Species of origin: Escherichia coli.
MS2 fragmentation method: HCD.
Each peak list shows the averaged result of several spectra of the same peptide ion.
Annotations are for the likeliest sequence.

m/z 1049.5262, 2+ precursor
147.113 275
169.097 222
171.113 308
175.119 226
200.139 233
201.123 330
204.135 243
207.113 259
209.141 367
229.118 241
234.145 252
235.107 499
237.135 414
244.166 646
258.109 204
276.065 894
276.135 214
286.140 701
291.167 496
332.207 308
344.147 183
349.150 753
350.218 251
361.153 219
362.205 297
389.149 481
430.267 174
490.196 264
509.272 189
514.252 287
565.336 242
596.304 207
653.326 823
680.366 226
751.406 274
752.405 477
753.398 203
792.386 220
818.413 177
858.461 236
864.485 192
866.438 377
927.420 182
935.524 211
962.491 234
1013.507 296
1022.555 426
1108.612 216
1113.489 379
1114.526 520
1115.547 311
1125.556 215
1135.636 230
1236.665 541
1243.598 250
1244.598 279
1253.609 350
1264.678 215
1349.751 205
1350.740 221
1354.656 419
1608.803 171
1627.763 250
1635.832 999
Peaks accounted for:
* 175.119 = y1
* 207.113 = a2
* 235.107 = b2
* 792.386 = y7
* 818.413 = y16++
* 866.438 = y17-NH3++
* 962.491 = y9
* 1125.556 = y10
* 1253.609 = y12
* 1354.656 = y13
* 1635.832 = y16
Candidate sequences:
1. SFN[+0.9840]IPALTGAYGIIENSSSR - probable
Chemical formula: C92H144N24O32
Monoisotopic mass: 2097.0378 Da
Intensity explained: 19%
Species: Escherichia coli